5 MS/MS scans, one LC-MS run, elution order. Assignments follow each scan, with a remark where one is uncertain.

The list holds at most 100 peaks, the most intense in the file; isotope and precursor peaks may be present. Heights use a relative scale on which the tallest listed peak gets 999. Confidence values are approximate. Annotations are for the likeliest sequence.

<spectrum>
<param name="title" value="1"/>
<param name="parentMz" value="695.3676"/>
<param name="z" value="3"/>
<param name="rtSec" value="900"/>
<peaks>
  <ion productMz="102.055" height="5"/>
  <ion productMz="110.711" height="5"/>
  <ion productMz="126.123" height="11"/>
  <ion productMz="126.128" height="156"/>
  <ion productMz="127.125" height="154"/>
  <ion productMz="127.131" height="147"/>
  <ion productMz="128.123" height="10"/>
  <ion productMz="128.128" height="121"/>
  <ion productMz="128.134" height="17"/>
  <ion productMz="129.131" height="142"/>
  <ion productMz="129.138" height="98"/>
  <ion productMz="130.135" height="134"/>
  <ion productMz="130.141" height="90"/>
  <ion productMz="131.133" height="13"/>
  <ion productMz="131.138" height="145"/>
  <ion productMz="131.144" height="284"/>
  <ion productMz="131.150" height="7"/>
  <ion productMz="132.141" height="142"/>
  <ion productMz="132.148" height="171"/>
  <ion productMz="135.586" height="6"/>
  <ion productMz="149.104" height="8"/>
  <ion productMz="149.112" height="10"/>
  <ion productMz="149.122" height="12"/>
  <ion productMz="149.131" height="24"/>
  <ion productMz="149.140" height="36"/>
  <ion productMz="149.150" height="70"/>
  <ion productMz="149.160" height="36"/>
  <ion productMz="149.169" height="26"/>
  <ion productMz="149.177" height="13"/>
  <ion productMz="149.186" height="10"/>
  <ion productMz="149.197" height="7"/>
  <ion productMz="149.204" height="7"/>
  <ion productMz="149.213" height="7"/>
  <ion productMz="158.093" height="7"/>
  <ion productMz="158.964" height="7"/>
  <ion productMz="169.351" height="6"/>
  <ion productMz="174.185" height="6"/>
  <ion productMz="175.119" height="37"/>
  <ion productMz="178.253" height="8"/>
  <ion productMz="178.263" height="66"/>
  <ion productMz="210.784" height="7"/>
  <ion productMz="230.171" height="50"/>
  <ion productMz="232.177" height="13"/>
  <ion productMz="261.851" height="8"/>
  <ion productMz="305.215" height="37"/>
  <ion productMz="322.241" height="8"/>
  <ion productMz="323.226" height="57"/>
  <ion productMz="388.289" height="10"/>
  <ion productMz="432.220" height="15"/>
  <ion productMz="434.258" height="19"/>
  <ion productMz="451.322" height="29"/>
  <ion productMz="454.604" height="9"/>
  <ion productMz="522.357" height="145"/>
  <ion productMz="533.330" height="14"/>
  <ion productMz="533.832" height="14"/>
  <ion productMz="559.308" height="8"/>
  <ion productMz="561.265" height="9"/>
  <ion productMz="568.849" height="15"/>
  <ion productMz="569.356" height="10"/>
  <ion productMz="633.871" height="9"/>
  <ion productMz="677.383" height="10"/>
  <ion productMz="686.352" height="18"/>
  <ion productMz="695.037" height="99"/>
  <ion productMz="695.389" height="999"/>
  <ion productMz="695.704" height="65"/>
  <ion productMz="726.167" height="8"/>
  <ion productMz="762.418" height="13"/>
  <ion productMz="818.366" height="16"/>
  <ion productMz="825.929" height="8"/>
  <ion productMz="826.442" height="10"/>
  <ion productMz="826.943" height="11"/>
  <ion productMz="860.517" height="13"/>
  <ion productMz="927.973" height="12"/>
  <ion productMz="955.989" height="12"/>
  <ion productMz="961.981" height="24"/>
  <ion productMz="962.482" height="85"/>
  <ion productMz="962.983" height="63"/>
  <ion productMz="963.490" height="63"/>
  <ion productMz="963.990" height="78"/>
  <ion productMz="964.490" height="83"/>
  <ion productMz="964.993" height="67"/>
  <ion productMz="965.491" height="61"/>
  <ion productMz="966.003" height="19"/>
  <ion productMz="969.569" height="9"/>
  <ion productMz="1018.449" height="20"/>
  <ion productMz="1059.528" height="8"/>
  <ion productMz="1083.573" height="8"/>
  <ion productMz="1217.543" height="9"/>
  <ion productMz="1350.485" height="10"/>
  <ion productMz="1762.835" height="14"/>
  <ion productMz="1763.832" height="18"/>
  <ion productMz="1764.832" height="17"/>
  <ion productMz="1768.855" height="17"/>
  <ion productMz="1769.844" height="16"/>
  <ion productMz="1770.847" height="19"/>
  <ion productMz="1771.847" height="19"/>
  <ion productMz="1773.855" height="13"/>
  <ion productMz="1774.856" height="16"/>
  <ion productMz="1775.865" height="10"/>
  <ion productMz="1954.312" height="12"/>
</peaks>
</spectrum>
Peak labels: 102.055 = imm E, 126.123 = tag reporter, 126.128 = tag reporter, 127.125 = tag reporter, 127.131 = tag reporter, 128.123 = tag reporter, 128.128 = tag reporter, 128.134 = tag reporter, 129.131 = tag reporter, 129.138 = tag reporter, 130.135 = tag reporter, 130.141 = tag reporter, 131.133 = tag reporter, 131.138 = tag reporter, 131.144 = tag reporter, 131.150 = tag reporter, 132.141 = tag reporter, 132.148 = tag reporter, 158.093 = y1-NH3, 175.119 = y1, 305.215 = intact tag, 432.220 = y3, 434.258 = b1, 533.330 = b4^2+, 533.832 = b4^2+ M+1, 561.265 = y4, 568.849 = b5^2+, 569.356 = b5^2+ M+1, 695.037 = precursor^3+, 818.366 = y6, 826.442 = b9^2+, 826.943 = b9^2+ M+1, 1018.449 = y8, 1217.543 = y10
Shortlist:
#1 [TMTpro]-EK[TMTpro]AQAEQEEQER with an M+1 precursor: 55%
#2 something unlisted: 45%
Neutral mass: 2083.081 Da (M+1 peak)

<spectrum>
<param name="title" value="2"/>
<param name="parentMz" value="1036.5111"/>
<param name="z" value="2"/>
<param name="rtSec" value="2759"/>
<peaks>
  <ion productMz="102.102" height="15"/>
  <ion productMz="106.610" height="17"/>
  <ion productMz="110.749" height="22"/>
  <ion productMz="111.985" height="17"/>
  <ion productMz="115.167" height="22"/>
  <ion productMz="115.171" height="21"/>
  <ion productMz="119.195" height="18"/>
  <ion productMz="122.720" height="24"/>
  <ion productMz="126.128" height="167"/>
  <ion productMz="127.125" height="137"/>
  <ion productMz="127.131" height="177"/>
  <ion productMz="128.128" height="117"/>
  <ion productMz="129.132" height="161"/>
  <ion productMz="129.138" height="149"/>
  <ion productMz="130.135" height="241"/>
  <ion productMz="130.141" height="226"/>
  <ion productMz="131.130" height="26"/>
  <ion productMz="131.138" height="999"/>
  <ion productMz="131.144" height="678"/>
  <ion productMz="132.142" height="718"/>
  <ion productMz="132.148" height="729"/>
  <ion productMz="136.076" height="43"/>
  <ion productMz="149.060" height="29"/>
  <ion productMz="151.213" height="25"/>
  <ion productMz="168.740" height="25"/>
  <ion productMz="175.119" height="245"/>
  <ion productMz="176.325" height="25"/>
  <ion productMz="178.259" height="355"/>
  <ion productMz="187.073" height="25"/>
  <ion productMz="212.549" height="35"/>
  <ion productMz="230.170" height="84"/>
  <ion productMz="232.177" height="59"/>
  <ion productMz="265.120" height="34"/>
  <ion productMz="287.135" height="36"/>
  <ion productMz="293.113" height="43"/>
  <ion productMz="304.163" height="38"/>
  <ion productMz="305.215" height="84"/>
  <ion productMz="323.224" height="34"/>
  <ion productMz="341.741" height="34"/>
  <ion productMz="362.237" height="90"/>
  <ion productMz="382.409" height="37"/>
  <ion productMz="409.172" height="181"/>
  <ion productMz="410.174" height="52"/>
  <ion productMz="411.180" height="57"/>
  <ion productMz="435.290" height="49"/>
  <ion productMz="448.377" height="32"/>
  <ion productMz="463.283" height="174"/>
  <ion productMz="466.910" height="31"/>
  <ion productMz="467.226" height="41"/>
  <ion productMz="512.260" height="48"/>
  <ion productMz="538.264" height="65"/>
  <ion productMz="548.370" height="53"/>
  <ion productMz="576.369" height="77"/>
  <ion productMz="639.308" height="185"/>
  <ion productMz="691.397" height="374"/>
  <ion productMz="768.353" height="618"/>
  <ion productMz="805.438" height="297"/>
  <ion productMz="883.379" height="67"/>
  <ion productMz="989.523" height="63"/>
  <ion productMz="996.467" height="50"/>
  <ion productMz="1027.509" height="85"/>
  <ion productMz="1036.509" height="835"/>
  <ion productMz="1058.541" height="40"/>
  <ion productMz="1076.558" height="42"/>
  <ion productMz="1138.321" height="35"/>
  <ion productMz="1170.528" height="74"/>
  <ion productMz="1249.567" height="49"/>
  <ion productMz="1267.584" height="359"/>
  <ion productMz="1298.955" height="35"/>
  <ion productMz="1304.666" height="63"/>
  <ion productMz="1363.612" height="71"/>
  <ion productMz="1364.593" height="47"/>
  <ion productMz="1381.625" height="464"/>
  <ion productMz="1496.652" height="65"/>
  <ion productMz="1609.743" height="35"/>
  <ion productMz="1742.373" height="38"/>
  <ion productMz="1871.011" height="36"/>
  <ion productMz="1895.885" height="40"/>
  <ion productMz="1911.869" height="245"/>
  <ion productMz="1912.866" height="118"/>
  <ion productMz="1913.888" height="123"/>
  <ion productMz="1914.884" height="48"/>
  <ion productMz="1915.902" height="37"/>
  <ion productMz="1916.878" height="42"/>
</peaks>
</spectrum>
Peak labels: 126.128 = tag reporter, 127.125 = tag reporter, 127.131 = tag reporter, 128.128 = tag reporter, 129.132 = tag reporter, 129.138 = tag reporter, 130.135 = tag reporter, 130.141 = tag reporter, 131.138 = tag reporter, 131.144 = tag reporter, 132.142 = tag reporter, 132.148 = tag reporter, 136.076 = imm Y, 175.119 = y1, 265.120 = YE-CO internal, 287.135 = y2-NH3, 293.113 = YE internal, 304.163 = y2, 305.215 = intact tag, 362.237 = b1, 435.290 = a2, 463.283 = b2, 467.226 = y3, 538.264 = y4, 548.370 = a3, 576.369 = b3, 639.308 = y5, 691.397 = b4, 768.353 = y6, 805.438 = b5, 883.379 = y7, 989.523 = b7, 996.467 = y8, 1027.509 = precursor-H2O^2+, 1036.509 = precursor^2+, 1058.541 = b8-H2O, 1076.558 = b8, 1170.528 = y10, 1249.567 = y11-H2O, 1267.584 = y11, 1304.666 = b10, 1363.612 = y12-H2O, 1364.593 = y12-NH3, 1381.625 = y12, 1496.652 = y13, 1609.743 = y14
Shortlist:
#1 [TMTpro]-GTLDNPSSLDETAYER: 99%
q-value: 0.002
Neutral mass: 2071.008 Da
Peptide ends: one end was not made by the enzyme

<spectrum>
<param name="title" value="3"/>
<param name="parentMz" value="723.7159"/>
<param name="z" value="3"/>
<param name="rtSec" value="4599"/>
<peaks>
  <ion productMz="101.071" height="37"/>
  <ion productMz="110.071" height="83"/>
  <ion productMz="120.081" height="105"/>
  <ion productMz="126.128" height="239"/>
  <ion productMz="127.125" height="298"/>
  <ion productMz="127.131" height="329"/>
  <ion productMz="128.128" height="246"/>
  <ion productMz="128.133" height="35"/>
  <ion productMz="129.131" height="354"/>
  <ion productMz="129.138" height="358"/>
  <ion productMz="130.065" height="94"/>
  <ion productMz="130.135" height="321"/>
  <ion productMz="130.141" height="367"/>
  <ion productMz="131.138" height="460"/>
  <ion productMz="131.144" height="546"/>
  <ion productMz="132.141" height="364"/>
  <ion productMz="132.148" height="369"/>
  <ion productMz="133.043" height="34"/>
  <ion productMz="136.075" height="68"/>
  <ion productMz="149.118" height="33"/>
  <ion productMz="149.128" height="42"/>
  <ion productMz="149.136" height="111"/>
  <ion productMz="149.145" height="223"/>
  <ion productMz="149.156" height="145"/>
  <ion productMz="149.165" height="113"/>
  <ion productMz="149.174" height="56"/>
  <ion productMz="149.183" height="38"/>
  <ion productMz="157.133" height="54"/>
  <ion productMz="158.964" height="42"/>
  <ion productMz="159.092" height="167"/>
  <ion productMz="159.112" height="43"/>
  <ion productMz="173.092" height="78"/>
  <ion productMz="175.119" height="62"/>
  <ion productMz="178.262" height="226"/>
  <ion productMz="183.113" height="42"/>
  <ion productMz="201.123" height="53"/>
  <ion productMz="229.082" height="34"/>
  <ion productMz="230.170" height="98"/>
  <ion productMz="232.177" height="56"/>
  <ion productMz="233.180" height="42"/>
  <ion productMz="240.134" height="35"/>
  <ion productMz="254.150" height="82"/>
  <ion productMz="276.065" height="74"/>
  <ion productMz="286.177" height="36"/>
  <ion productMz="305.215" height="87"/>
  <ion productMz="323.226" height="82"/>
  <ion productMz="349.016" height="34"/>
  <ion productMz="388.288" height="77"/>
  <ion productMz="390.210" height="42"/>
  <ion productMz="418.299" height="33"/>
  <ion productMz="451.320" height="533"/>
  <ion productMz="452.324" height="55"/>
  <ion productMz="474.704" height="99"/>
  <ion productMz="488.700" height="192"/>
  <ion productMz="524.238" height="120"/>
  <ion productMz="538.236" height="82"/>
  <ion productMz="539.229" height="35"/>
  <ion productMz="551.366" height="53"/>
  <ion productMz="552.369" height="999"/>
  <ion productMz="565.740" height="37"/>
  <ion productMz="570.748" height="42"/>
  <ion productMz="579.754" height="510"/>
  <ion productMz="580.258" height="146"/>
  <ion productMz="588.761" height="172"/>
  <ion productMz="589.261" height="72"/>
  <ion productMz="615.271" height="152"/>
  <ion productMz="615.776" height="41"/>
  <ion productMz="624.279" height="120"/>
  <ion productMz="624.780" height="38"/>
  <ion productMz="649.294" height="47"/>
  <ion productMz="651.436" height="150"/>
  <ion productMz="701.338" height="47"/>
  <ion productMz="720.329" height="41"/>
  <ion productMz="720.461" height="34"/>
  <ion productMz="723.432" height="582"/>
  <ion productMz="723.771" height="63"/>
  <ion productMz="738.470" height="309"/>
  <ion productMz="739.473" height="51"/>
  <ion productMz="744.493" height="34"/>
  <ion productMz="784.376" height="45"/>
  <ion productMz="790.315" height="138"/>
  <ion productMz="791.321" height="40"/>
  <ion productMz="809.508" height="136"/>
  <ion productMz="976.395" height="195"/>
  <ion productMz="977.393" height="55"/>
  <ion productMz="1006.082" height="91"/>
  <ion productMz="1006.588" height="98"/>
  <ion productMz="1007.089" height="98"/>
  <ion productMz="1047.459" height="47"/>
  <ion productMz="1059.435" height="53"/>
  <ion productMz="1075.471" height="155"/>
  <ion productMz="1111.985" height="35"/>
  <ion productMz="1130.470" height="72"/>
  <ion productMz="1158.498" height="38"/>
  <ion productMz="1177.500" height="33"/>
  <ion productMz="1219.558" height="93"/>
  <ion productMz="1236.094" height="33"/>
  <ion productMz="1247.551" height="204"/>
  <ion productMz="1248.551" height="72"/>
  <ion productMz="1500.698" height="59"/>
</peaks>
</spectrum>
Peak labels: 126.128 = tag reporter, 127.125 = tag reporter, 127.131 = tag reporter, 128.128 = tag reporter, 128.133 = tag reporter, 129.131 = tag reporter, 129.138 = tag reporter, 130.135 = tag reporter, 130.141 = tag reporter, 131.138 = tag reporter, 131.144 = tag reporter, 132.141 = tag reporter, 132.148 = tag reporter, 133.043 = imm C(cam), 159.092 = imm W, 173.092 = TA internal, 183.113 = VT-H2O internal, 201.123 = VT internal, 276.065 = b2, 286.177 = TAL internal, 305.215 = intact tag, 451.320 = y1, 452.324 = y1 M+1, 488.700 = b8^2+, 538.236 = b9^2+, 552.369 = y2, 579.754 = b10-H2O^2+, 580.258 = b10-H2O^2+ M+1, 588.761 = b10^2+, 589.261 = b10^2+ M+1, 615.271 = b11-H2O^2+, 615.776 = b11-H2O^2+ M+1, 624.279 = b11^2+, 624.780 = b11^2+ M+1, 651.436 = y3, 720.461 = y4-H2O, 738.470 = y4, 739.473 = y4 M+1, 790.315 = b7, 791.321 = b7 M+1, 809.508 = y5, 976.395 = b8, 977.393 = b8 M+1, 1075.471 = b9, 1158.498 = b10-H2O, 1219.558 = a11, 1247.551 = b11, 1248.551 = b11 M+1, 1500.698 = b14-H2O
Shortlist:
#1 C[Carbamidomethyl]DVSRGDWVTALASVTK[TMTpro]: 99%
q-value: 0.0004
Neutral mass: 2168.126 Da

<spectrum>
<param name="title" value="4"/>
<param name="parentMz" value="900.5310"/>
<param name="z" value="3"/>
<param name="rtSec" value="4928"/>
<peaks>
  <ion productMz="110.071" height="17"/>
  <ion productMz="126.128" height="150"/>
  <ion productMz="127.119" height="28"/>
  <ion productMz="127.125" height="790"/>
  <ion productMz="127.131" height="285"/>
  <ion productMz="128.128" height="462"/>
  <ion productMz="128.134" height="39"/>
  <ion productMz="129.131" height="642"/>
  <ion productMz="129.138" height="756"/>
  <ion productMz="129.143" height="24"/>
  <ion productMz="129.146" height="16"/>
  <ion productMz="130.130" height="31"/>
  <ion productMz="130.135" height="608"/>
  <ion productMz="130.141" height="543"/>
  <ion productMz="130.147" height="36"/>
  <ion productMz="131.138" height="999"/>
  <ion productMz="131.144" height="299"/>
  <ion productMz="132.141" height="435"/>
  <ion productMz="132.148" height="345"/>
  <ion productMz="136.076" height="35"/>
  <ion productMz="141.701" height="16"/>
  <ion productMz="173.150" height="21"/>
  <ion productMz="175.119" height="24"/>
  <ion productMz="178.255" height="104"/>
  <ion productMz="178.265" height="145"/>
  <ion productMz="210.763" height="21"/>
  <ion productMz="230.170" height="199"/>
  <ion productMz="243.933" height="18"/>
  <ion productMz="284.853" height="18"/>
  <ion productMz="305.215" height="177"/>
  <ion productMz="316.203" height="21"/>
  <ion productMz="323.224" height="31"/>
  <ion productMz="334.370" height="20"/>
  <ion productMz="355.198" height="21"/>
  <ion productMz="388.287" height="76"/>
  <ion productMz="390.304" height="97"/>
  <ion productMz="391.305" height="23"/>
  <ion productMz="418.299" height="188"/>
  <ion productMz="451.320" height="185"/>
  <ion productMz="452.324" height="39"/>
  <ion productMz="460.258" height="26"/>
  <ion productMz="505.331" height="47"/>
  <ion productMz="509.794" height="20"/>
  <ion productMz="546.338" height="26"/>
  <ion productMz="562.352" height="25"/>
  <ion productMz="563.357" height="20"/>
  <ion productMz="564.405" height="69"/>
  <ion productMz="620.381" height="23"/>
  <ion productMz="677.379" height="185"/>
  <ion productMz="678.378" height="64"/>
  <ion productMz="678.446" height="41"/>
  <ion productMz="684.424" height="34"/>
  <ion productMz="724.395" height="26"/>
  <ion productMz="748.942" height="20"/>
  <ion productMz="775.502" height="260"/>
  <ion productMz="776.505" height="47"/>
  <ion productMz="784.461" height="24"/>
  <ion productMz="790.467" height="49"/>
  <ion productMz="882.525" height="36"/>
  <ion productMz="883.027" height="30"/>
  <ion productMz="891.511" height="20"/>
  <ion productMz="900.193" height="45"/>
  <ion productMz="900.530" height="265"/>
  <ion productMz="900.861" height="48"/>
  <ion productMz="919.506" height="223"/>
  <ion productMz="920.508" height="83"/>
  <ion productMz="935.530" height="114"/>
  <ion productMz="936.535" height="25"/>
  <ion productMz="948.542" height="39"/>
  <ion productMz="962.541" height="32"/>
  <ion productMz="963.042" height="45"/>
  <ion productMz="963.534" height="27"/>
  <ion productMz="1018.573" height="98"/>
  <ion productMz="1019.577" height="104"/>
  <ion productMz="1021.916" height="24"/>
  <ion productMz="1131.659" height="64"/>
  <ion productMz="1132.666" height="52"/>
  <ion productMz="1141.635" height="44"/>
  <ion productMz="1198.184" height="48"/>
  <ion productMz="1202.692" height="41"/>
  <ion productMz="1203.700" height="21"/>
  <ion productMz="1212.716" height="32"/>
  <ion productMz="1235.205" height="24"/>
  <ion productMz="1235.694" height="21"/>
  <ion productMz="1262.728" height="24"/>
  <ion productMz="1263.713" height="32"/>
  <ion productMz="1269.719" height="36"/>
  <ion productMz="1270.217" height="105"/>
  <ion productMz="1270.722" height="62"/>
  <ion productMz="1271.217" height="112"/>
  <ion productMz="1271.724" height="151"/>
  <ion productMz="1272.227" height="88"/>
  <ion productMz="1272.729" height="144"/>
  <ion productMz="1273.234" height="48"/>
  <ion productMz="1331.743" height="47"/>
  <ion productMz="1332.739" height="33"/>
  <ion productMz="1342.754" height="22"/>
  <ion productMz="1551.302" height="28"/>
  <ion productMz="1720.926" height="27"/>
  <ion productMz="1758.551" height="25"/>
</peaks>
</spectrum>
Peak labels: 126.128 = tag reporter, 127.119 = tag reporter, 127.125 = tag reporter, 127.131 = tag reporter, 128.128 = tag reporter, 128.134 = tag reporter, 129.131 = tag reporter, 129.138 = tag reporter, 129.143 = tag reporter, 129.146 = tag reporter, 130.130 = tag reporter, 130.135 = tag reporter, 130.141 = tag reporter, 130.147 = tag reporter, 131.138 = tag reporter, 131.144 = tag reporter, 132.141 = tag reporter, 132.148 = tag reporter, 305.215 = intact tag, 390.304 = a1, 391.305 = a1 M+1, 418.299 = b1, 451.320 = y1, 452.324 = y1 M+1, 505.331 = b2, 562.352 = b3, 563.357 = b3 M+1, 564.405 = y2, 677.379 = b4, 678.378 = b4 M+1, 678.446 = y3, 684.424 = y6^2+, 748.942 = y7^2+, 775.502 = y4, 776.505 = y4 M+1, 784.461 = y8^2+, 790.467 = b5, 882.525 = b11^2+, 883.027 = b11^2+ M+1, 891.511 = a6, 900.193 = precursor^3+, 900.530 = precursor^3+ M+1, 900.861 = precursor^3+ M+2, 919.506 = b6, 920.508 = b6 M+1, 935.530 = y5, 936.535 = y5 M+1, 962.541 = b12^2+, 963.042 = b12^2+ M+1, 1018.573 = b7, 1019.577 = b7 M+1, 1131.659 = b8, 1132.666 = b8 M+1, 1202.692 = b9, 1203.700 = b9 M+1, 1331.743 = b10, 1332.739 = b10 M+1
Shortlist:
#1 [TMTpro]-ISGDLEVLAEK[TMTpro]C[Carbamidomethyl]PNLK[TMTpro] with an M+1 precursor: 99%
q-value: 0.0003
Neutral mass: 2698.571 Da (M+1 peak)

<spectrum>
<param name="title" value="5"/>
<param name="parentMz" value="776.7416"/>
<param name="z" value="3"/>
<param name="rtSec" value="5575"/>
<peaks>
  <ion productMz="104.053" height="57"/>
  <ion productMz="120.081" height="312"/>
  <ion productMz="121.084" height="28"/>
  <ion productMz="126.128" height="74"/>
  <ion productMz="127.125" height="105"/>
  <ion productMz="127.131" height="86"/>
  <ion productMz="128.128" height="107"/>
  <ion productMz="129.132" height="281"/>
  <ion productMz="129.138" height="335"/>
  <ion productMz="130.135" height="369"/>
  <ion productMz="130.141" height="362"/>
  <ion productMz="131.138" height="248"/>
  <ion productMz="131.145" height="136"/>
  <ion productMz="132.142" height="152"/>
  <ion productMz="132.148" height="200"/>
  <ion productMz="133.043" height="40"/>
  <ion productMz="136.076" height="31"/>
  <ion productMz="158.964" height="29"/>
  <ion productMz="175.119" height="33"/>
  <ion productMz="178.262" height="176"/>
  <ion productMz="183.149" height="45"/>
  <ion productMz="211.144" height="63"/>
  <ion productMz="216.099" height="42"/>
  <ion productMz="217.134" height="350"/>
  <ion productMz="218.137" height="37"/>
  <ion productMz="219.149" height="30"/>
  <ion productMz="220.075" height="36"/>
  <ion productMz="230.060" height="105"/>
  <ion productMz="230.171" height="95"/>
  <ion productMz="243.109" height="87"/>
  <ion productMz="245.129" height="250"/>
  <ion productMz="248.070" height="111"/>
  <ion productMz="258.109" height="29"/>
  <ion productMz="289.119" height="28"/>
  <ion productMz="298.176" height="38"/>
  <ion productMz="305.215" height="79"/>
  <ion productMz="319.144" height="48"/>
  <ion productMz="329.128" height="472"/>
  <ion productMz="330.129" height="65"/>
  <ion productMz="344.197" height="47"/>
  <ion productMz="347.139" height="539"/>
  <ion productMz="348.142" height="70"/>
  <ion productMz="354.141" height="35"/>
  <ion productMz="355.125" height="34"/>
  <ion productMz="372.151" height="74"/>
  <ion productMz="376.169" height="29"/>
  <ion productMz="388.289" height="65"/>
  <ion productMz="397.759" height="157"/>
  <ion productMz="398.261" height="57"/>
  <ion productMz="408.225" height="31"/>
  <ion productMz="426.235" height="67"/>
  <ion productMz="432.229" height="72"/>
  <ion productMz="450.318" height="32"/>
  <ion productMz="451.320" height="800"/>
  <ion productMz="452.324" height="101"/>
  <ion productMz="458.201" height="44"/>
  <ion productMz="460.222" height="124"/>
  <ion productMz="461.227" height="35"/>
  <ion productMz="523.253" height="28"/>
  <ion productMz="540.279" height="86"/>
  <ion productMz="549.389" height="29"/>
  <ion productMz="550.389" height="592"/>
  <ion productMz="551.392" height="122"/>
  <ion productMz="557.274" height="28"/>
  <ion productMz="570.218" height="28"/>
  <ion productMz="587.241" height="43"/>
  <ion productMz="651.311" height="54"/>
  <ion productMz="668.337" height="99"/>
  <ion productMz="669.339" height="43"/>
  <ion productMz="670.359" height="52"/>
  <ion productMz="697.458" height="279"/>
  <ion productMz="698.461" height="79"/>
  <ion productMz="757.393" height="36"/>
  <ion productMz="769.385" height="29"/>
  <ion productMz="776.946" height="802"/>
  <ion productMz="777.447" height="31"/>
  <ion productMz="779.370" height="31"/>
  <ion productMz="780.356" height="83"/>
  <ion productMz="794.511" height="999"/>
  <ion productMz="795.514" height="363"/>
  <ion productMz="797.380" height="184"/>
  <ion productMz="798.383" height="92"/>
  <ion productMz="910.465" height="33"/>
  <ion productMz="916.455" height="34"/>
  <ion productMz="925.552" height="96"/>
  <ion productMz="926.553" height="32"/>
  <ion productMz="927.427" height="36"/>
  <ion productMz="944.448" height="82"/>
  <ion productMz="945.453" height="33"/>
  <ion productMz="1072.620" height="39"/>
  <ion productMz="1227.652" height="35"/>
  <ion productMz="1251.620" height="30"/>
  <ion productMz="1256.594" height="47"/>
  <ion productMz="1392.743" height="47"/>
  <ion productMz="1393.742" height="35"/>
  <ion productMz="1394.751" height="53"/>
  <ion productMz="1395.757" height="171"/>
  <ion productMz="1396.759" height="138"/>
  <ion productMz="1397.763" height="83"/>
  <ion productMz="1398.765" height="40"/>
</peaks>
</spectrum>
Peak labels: 104.053 = imm M, 120.081 = imm F, 121.084 = imm F M+1, 126.128 = tag reporter, 127.125 = tag reporter, 127.131 = tag reporter, 128.128 = tag reporter, 129.132 = tag reporter, 129.138 = tag reporter, 130.135 = tag reporter, 130.141 = tag reporter, 131.138 = tag reporter, 131.145 = tag reporter, 132.142 = tag reporter, 132.148 = tag reporter, 133.043 = imm C(cam), 183.149 = LP-CO internal, 211.144 = LP internal, 216.099 = SQ internal, 217.134 = PF-CO internal, 218.137 = PF-CO internal M+1, 220.075 = a2, 230.060 = b2-H2O, 243.109 = QN internal, 245.129 = PF internal, 248.070 = b2, 258.109 = QE internal, 298.176 = PLS internal, 305.215 = intact tag, 319.144 = a3, 329.128 = b3-H2O, 330.129 = b3-H2O M+1, 344.197 = PFV internal, 347.139 = b3, 348.142 = b3 M+1, 354.141 = NQE-H2O internal, 372.151 = NQE internal, 376.169 = FMP internal, 397.759 = y4^2+, 398.261 = y4^2+ M+1, 426.235 = PLSQ internal, 432.229 = a4, 451.320 = y1, 452.324 = y1 M+1, 458.201 = SQNQ internal, 460.222 = b4, 461.227 = b4 M+1, 540.279 = PLSQN internal, 550.389 = y2, 551.392 = y2 M+1, 557.274 = b5, 668.337 = PLSQNQ internal, 669.339 = PLSQNQ internal M+1, 670.359 = b6, 697.458 = y3, 698.461 = y3 M+1, 757.393 = b7, 794.511 = y4, 795.514 = y4 M+1, 925.552 = y5, 926.553 = y5 M+1, 1072.620 = y6, 1256.594 = b11
Shortlist:
#1 C[Carbamidomethyl]SVLPLSQNQEFMPFVK[TMTpro]: 99%
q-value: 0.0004
Neutral mass: 2327.203 Da

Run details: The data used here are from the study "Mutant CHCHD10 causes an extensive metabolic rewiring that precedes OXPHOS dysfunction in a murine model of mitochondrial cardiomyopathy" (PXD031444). The sample derives from Mus musculus. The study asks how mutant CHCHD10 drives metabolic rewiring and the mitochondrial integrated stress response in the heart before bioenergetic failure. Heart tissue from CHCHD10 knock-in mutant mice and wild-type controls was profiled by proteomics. Digest: trypsin. Instrument and fragmentation method: Orbitrap Fusion Lumos, HCD.